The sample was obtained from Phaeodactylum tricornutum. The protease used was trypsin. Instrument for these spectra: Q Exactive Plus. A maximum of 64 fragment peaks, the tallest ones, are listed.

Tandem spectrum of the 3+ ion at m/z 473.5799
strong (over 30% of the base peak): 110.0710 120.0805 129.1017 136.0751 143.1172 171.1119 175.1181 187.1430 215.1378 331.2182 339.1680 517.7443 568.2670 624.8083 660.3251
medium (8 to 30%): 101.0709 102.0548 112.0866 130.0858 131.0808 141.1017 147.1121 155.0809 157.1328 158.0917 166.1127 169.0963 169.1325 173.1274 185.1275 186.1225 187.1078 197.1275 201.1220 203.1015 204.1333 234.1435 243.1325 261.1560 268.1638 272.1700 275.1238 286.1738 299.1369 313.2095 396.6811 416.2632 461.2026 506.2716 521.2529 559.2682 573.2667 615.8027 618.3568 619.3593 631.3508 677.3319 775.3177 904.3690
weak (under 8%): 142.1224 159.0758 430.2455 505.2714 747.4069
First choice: VALTLEDSSGDRR
Match probability: 0.99
Modifications: none
Formula: C57H99N19O23
Theoretical neutral mass: 1417.7161 Da
Intensity explained: 60%
Backbone bonds with an ion: 9 of 12
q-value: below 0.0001
Protein's organism: Phaeodactylum tricornutum
Neutral mass: 1417.718 Da
Order not fixed by the main ion series: S8-D11
Fragment ions: {"y1": 175.1181, "y2": 331.2182, "y2^2": 166.1127, "y6": 677.3319, "y6^2": 339.1680, "y7^2": 396.6811, "y8^2": 461.2026, "y9^2": 517.7443, "y10^2": 568.2670, "y11^2": 624.8083, "y12^2": 660.3251, "b2": 171.1119, "y1-NH3": 158.0917, "y2-H2O": 313.2095, "y4-H2O^2": 243.1325, "y5-NH3": 573.2667, "y8-NH3": 904.3690, "y11-H2O^2": 615.8027, "a2": 143.1172, "internal AL-CO": 157.1328, "internal AL": 185.1275, "internal LT-CO": 187.1430, "internal LT-H2O": 197.1275, "internal LT": 215.1378, "internal ALT-H2O": 268.1638, "internal ALT": 286.1738, "imm. E": 102.0548, "imm. R-NH3": 112.0866}